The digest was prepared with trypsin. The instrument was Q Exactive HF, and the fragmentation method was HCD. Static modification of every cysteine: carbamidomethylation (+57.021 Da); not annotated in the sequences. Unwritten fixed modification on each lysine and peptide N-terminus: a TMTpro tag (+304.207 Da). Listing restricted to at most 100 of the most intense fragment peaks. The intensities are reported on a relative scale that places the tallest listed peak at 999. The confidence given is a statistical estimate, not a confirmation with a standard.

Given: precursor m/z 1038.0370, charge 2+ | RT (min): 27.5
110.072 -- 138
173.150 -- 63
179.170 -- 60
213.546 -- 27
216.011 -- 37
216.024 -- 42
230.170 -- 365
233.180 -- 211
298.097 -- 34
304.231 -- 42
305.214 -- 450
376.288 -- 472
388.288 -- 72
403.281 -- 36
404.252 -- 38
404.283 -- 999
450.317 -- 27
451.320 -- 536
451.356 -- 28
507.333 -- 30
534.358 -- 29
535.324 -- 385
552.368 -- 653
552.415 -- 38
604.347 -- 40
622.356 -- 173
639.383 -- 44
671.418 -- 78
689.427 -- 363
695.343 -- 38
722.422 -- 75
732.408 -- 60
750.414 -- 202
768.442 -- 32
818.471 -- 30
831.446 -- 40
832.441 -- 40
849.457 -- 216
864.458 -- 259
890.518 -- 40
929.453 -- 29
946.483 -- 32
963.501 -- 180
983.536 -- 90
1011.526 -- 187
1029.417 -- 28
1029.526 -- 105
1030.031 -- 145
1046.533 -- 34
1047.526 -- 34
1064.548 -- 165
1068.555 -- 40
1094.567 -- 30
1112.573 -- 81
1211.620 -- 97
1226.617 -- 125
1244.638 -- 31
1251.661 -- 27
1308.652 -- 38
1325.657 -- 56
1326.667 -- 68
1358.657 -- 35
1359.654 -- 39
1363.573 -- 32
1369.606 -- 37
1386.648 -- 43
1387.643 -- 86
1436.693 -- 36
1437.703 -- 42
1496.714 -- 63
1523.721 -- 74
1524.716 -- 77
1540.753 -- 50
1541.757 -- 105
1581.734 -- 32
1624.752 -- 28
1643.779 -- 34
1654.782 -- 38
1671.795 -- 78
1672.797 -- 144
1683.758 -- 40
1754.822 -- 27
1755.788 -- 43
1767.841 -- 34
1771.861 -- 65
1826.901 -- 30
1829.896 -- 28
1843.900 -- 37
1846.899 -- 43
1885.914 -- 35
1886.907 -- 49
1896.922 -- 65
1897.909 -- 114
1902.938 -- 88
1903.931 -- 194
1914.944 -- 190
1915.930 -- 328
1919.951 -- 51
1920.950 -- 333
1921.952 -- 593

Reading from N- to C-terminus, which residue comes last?
Lysine, written K.

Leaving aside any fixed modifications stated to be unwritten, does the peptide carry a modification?
No, nothing to report.

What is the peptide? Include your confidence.
VMSQNFTNCHTK
How sure: almost certain, 99%
Close rivals: -

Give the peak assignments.
404.283 (b1); 552.368 (y2); 451.320 (y1); 376.288 (a1); 305.214 (tag ion); 535.324 (b2); 689.427 (y3); 864.458 (b5); 849.457 (y4); 750.414 (b4); 1011.526 (b6); 963.501 (y5); 622.356 (b3); 1064.548 (y6); 1030.031 (p-17(2+)+i); 1672.797 (y11+i); 110.072 (immonium H); 1226.617 (b8); 1029.526 (p-17(2+)); 1211.620 (y7); 983.536 (a6); 1112.573 (b7); 1671.795 (y11); 671.418 (y3-18); 722.422 (a4); 1326.667 (y8+i); 732.408 (b4-18); 1325.657 (y8); 1540.753 (y10); 1386.648 (b9); 1437.703 (y9-17+i); 604.347 (b3-18); 831.446 (y4-18); 1359.654 (a9+i); 1436.693 (y9-17); 1358.657 (a9); 1047.526 (y6-17); 1046.533 (y6-18); 298.097 (internal CH); 946.483 (y5-17); 507.333 (a2); 1094.567 (b7-18); 534.358 (y2-18); 1624.752 (b11)

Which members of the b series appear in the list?
b1, b2, b3, b4, b5, b6, b7, b8, b9 and b11.

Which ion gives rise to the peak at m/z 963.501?
m/z 963.501: y5, the last 5 residues (NCHTK), charge 1+.

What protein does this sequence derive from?
Ras GTPase-activating protein-binding protein 1 (G3BP1, Q13283), residues 65 to 76.